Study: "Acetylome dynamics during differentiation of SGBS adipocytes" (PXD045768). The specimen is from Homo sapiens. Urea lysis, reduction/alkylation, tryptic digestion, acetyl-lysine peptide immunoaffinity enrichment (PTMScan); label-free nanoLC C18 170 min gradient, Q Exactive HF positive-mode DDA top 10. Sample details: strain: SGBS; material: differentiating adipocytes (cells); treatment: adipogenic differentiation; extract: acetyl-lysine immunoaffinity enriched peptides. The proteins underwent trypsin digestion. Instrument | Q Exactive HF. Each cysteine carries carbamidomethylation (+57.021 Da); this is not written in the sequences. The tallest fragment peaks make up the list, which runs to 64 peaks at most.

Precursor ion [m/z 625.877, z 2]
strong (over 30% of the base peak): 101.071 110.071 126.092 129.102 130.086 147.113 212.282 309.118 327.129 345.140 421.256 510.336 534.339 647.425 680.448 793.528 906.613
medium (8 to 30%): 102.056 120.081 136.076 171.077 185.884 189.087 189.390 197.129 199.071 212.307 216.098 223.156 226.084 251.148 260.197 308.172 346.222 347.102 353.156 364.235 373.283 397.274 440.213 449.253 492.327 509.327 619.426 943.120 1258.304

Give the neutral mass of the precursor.
1249.739 Da, where the mass equals 2 times (m/z − 1.00728).

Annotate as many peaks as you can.
101.071 = imm(Q), 793.528 = y6, 327.129 = b3-H2O, 680.448 = y5, 147.113 = y1, 421.256 = internal LK(ac)H, 510.336 = y4, 129.102 = y1-H2O, 534.339 = internal ILK(ac)H, 130.086 = y1-NH3, 906.613 = y7, 110.071 = imm(H), 345.140 = b3, 126.092 = imm(K(ac)-NH3), 216.098 = internal SQ, 308.172 = internal K(ac)H, 260.197 = y2, 251.148 = internal HL, 509.327 = y8-NH3^2, 440.213 = b4-H2O, 364.235 = internal HLL, 102.056 = a1, 199.071 = b2-H2O, 492.327 = y4-H2O, 397.274 = y6^2, 373.283 = y3, 223.156 = internal HL-CO, 189.087 = a2

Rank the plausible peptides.
ESQILK(ac)HLLK
Confidence: 0.99
Next best: none in contention

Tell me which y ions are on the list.
y1, y2, y3, y4, y5, y6 and y7.